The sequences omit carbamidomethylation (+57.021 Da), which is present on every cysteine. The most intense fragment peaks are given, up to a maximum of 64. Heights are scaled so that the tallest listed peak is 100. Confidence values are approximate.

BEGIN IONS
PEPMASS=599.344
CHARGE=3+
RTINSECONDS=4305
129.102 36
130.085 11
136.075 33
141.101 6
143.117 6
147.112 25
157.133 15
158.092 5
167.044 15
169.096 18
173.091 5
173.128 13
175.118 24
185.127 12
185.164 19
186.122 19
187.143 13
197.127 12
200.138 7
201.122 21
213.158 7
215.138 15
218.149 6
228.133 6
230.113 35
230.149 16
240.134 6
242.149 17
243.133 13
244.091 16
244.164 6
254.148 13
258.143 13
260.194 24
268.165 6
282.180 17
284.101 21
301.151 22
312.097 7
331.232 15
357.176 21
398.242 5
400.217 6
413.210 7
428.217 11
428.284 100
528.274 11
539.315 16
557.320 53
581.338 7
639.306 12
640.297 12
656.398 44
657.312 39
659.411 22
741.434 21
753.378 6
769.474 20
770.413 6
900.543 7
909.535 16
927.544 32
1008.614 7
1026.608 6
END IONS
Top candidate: TQAINELVGTLVEPALK
Conf.: 99%
Alternative assignments: none
PTMs: none
Molecular formula: C80H138N20O26
Calculated monoisotopic mass: 1795.0091 Da
Cleavages seen: 13 of 16
Protein's organism: Phaeodactylum tricornutum
Assigned peaks: y1 (147.112) | y2 (260.194) | y3 (331.232) | y4 (428.284) | y5 (557.320) | y6 (656.398) | y7 (769.474) | y9 (927.544) | y10 (1026.608) | b2 (230.113) | b3 (301.151) | b5 (528.274) | b6 (657.312) | b7 (770.413) | y1-H2O (129.102) | y1-NH3 (130.085) | y5-H2O (539.315) | y9-H2O (909.535) | y10-H2O (1008.614) | b6-H2O (639.306) | b6-NH3 (640.297) | b7-NH3 (753.378) | internal PA-CO (141.101) | internal AI-CO (157.133) | internal PA (169.096) | internal AI (185.127) | internal LV-CO (185.164) | internal TL-CO (187.143) | internal TL-H2O (197.127) | internal IN-CO (200.138) | internal LV (213.158) | internal TL (215.138) | internal IN (228.133) | internal VGT-H2O (240.134) | internal EL (243.133) | internal NE (244.091) | internal VGT (258.143) | internal PAL (282.180) | internal INE (357.176)

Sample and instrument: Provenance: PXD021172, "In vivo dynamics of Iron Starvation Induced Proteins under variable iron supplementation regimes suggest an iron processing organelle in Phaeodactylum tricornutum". Source species: Phaeodactylum tricornutum. Experimental condition: material: cells. Digestion: trypsin. Analysis was carried out on Q Exactive Plus.